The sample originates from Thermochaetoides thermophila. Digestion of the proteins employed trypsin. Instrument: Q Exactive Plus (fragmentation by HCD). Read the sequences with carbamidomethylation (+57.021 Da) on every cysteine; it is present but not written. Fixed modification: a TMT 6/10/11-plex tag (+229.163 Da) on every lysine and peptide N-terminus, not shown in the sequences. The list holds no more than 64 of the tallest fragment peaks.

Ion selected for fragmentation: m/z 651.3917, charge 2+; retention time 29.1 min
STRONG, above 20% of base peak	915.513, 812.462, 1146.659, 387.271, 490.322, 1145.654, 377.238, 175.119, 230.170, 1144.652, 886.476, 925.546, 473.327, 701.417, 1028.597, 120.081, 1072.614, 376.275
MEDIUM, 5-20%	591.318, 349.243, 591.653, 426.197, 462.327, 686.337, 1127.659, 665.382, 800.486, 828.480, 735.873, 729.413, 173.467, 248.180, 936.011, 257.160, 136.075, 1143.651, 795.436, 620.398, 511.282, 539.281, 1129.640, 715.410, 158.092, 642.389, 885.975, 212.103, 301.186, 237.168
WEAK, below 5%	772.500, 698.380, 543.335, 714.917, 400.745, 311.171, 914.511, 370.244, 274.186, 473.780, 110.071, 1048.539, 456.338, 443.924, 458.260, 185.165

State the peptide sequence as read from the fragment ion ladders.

The precursor at m/z 651.3917, charge 2+, has a neutral mass of 1300.769 Da.

The y series goes from the C-terminus, and its starting value is water plus a proton (19.018):
y1 175.119: +156.101 = R
y2 274.186: +99.067 = V
y3 387.271: +113.085 = L/I
y ion 715.410: +328.139 = a stretch that the mass alone does not identify
y ion 812.462: +97.052 = P
y ion 925.546: +113.084 = L/I
From the last y ion up to MH+: 376.23 = F with the terminal +229.16

With a proton (1.007) as the starting point, the b ladder from the N-terminus reads:
b1 377.238: +376.231 = F with the terminal +229.16
b2 490.322: +113.084 = L/I
b4 701.417: +211.095 = a gap that could be N + P
b5 800.486: +99.069 = V
b6 915.513: +115.027 = D
b7 1028.597: +113.084 = L/I
b8 1127.659: +99.062 = V
Delta mass, final b ion to full peptide (MH+ minus water): 156.11 = R

b 701.417 plus y 715.410 differs from the neutral mass plus two protons by 114.04 = N

The peptide matched here is FLPNVDLVR; its mass is calculated as 1300.771 Da. Note that the steps do not separate L from I.

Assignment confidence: high
Labelled peaks: 915.513: b6 | 812.462: y7 | 387.271: y3 | 490.322: b2 | 377.238: b1 | 175.119: y1 | 230.170: intact tag | 925.546: y8 | 701.417: b4 | 1028.597: b7 | 120.081: imm F | 349.243: a1 | 426.197: PNVD internal | 462.327: a2 | 1127.659: b8 | 800.486: b5 | 257.160: y2-NH3 | 795.436: y7-NH3 | 539.281: PNVDL internal | 715.410: y6 | 158.092: y1-NH3 | 642.389: precursor-H2O++ | 212.103: PN internal | 301.186: y5++ | 698.380: y6-NH3 | 311.171: PNV internal | 370.244: y3-NH3 | 274.186: y2